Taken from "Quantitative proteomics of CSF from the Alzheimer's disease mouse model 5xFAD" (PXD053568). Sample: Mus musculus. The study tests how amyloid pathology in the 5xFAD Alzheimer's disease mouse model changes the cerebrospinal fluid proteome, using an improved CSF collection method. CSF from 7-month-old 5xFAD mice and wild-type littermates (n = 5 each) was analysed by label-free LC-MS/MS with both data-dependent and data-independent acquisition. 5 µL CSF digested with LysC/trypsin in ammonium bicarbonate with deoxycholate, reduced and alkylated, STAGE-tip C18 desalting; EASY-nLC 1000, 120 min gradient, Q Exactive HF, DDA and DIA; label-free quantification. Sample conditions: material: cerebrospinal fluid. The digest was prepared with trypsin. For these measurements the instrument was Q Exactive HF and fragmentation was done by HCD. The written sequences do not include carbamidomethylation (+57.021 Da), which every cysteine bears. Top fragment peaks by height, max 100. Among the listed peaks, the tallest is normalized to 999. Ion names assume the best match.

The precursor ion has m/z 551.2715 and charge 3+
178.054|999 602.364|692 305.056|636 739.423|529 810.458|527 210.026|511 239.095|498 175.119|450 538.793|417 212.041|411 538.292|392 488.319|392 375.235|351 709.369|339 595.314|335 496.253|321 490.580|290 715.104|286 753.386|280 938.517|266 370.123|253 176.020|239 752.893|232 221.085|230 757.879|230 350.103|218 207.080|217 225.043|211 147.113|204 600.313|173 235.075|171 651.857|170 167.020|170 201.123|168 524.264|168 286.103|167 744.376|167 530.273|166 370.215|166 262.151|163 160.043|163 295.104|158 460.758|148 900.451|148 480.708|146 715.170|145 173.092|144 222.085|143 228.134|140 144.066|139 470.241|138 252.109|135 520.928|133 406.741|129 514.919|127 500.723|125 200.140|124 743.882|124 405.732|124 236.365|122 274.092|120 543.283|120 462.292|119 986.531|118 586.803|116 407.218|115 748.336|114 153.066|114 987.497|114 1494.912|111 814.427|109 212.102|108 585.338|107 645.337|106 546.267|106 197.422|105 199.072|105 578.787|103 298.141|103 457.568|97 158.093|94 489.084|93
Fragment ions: 175.119 (y1 +R); 262.151 (y2 +S); 375.235 (y3 +L); 488.319 (y4 +L); 602.364 (y5 +N); 739.423 (y6 +H); 370.215 (y6(2+)); 810.458 (y7 +A); 405.732 (y7(2+)); 938.517 (y8 +Q); 538.292 (y9(2+) +H); 595.314 (y10(2+) +N); 651.857 (y11(2+) +L); 709.369 (y12(2+) +D); 752.893 (y13(2+) +S); 235.075 (b2 +M(ox)S); 350.103 (b3 +D); 158.093 (y1-17); 585.338 (y5-17); 460.758 (y8-18(2+)); 586.803 (y10-17(2+)); 743.882 (y13-18(2+)); 744.376 (y13-17(2+)); 286.103 (b3-64); 207.080 (a2); 538.793 (y9(2+)+i)
Interpretation: M(ox)SDLNHQAHNLLSR
Chance of being right: 0.99
Modifications: oxidation on M1
Theoretical neutral mass: 1650.7896 Da
Error: +1.8 ppm
Intensity explained: 39%
Bond coverage: 13 of 13
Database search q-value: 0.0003
Protein: Lysosomal alpha-mannosidase (Man2b1, O09159)
Order taken from the database: none